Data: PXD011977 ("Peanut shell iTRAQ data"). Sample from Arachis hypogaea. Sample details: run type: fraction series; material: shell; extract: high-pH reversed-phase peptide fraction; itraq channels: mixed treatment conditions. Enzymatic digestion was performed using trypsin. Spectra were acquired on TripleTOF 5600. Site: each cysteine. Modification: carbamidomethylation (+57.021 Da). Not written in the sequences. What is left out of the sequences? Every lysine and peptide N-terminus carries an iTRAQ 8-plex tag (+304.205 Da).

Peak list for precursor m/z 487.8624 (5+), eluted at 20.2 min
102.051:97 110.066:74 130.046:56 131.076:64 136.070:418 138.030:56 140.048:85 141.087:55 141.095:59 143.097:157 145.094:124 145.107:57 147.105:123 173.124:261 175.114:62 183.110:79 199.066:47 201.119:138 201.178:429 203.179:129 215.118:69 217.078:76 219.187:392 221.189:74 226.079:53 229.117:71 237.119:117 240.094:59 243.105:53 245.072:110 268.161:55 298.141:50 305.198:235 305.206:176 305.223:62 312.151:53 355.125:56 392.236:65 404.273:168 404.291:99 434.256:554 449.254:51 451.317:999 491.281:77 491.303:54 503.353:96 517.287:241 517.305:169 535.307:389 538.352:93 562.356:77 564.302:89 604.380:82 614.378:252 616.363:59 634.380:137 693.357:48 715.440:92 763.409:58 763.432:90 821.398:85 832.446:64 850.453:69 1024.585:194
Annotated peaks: {"y1 +K": 451.32, "y2 +Y": 614.38, "y3 +T": 715.44, "b1 +E": 434.26, "b2 +T": 535.31, "b3 +V": 634.38, "b4 +E": 763.41, "b5 +S": 850.45, "b2-18": 517.29, "b3-18": 616.36, "b5-18": 832.45}
Best hit: ETVESIDEQNLSATYK - almost certain
Modifications: only the fixed ones
Formula: C91[13C]14H171N25[15N]2O38
Theoretical neutral mass: 2434.2689 Da
Precursor error: +2.8 ppm
Backbone bonds with an ion: 8 of 15
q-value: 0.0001
Protein match: Bet v I/Major latex protein domain-containing protein (Ahy_B08g090263, A0A444XZU4)
Species: Arachis hypogaea
Measured neutral mass: 2434.276 Da